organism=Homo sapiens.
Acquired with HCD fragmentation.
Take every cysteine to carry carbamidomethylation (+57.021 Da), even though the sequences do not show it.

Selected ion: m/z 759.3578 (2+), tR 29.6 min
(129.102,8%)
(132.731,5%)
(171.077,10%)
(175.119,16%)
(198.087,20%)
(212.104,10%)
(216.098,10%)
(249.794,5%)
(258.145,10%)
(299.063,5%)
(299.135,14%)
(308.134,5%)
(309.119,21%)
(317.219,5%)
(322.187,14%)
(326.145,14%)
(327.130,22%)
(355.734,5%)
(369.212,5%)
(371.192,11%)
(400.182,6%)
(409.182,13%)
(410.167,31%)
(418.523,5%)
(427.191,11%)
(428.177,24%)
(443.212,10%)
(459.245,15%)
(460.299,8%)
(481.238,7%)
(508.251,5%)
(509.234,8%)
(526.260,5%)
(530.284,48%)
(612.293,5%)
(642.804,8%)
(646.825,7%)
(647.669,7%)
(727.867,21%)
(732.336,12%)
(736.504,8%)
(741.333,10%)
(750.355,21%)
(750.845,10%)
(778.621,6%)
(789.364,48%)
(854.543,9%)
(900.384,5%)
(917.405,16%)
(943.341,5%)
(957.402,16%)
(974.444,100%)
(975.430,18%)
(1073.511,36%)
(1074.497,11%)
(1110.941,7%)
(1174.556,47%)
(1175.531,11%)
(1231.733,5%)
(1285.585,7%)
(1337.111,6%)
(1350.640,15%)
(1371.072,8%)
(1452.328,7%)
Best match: QSQTVGQGSDAHFR
Estimated probability: 99%
Modifications: none
Chemical formula: C62H96N22O23
Explained intensity: 55%
Source protein: Titin (TTN, Q8WZ42)
Location: 2085-2098
Taxon: Homo sapiens
Matched peaks:
175.119 → y1
198.087 → b2-18
216.098 → b2
258.145 → int TVG
322.187 → y2
326.145 → b3-18
327.130 → b3-17
427.191 → b4-18
428.177 → b4-17
459.245 → y3
526.260 → b5-18
530.284 → y4
642.804 → y12-18^2+
732.336 → y6
750.355 → p-18^2+
750.845 → p-17^2+
789.364 → y7
974.444 → y9
1073.511 → y10
1174.556 → y11
1285.585 → y12-17